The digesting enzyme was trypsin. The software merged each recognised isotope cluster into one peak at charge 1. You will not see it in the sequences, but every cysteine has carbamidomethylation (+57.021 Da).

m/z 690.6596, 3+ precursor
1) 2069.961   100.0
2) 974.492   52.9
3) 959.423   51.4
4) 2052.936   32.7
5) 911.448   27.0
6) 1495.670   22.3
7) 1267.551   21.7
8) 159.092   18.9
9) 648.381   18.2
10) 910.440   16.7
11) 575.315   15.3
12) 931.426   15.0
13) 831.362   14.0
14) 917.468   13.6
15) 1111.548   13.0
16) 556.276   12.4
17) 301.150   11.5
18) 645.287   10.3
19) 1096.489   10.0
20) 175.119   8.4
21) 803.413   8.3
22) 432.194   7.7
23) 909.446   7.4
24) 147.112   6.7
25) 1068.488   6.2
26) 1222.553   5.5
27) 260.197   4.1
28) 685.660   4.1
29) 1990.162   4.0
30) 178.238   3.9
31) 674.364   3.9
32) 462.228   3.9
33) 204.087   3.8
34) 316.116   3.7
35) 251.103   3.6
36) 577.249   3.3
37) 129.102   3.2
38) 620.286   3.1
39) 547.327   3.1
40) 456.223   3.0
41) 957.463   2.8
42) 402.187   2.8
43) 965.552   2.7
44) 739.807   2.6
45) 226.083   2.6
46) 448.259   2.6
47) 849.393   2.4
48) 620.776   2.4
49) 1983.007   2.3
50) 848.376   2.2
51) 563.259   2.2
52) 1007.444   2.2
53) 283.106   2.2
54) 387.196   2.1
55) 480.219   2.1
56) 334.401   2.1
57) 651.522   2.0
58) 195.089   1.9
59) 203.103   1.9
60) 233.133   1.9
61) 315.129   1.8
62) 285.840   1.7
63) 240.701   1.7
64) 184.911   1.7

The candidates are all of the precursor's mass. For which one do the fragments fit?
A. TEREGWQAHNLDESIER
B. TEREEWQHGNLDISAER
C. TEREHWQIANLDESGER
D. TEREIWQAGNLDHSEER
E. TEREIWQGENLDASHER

B, that is, TEREEWQHGNLDISAER. Per candidate, the matched b and y ions number 2 for A, 18 for B, 3 for C, 2 for D and 2 for E.

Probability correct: 99%
Assigned peaks:
mz,ion
159.092,Imm-W
175.119,y1
195.089,internal HG
203.103,a2
387.196,b3
462.228,y4
480.219,b7++
556.276,y10++
575.315,y5
577.249,b9++
645.287,b5
739.807,b12-NH3++
803.413,y7
831.362,b6
848.376,b14++
911.448,y15-H2O++
917.468,y8
931.426,a7
957.463,y9-NH3
959.423,b7
974.492,y9
1068.488,a8
1096.489,b8
1111.548,y10
1267.551,b10
1495.670,b12
2069.961,p